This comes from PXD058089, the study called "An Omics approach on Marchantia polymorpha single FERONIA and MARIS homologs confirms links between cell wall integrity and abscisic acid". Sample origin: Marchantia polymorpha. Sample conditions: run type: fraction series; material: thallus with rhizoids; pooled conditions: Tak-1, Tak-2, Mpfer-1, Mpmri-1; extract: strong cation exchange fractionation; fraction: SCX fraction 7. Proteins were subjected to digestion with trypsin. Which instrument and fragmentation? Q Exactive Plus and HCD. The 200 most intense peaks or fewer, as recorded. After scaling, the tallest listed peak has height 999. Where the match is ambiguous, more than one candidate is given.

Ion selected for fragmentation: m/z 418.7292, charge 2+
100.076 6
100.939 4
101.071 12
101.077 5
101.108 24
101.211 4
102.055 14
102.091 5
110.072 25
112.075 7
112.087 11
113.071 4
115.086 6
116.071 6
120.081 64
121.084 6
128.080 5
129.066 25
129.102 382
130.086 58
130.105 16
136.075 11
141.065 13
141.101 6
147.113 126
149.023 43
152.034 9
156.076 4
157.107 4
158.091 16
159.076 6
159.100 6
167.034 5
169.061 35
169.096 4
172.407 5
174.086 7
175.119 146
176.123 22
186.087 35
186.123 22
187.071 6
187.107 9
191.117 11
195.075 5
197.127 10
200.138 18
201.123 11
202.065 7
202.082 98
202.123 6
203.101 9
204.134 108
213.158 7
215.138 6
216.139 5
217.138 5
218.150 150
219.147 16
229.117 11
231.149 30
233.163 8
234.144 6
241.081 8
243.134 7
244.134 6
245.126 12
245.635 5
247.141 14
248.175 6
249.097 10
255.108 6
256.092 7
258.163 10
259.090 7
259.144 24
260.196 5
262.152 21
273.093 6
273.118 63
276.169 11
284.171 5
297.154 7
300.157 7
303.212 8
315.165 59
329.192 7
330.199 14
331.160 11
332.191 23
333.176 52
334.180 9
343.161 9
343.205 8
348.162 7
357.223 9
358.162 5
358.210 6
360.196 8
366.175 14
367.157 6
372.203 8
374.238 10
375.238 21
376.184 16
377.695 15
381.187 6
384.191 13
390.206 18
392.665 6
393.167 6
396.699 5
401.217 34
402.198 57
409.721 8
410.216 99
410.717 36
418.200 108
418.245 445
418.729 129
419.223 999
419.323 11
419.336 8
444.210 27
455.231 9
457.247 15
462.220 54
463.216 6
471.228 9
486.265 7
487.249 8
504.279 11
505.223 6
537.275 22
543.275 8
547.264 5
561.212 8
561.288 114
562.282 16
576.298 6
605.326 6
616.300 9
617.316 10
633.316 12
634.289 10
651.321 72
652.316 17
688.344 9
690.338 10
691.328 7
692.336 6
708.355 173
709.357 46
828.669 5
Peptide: KFVEEGK
Match confidence: confident
Formula: C38H61N9O12
Calculated mass: 835.4440 Da
Precursor error: -0.1 ppm
Share of listed intensity explained: 36%
Cleavages seen: 6 of 6
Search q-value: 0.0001
From protein: NADP-dependent oxidoreductase domain-containing protein (AXG93_4905s1160, A0A176VKX2)
Position in protein: 149-155
Fragment ions: a1 = 101.11, immonium E = 102.06, immonium F = 120.08, immonium F isotope = 121.08, y1-H2O = 129.10, y1-NH3 = 130.09, y1-H2O isotope = 130.11, y1 = 147.11, y2-H2O = 186.12, y2-NH3 = 187.11, y2 = 204.13, a2 = 248.18, b2-H2O = 258.16, b2-NH3 = 259.14, b2 = 276.17, y3-H2O = 315.17, y3 = 333.18, y3 isotope = 334.18, b3-H2O = 357.22, int(VEE) = 358.16, b3-NH3 = 358.21, b3 = 375.24, int(FVE) = 376.18, parent-H2O²⁺ = 409.72, parent-NH3²⁺ = 410.22, parent-NH3²⁺ isotope = 410.72, parent²⁺ = 418.73, y4-H2O = 444.21, y4 = 462.22, b4-H2O = 486.27, b4-NH3 = 487.25, b4 = 504.28, y5-H2O = 543.28, y5 = 561.29, a5 = 605.33, b5-NH3 = 616.30, b5 = 633.32, b6 = 690.34, y6-NH3 = 691.33, y6-NH3 isotope = 692.34, y6 = 708.36, y6 isotope = 709.36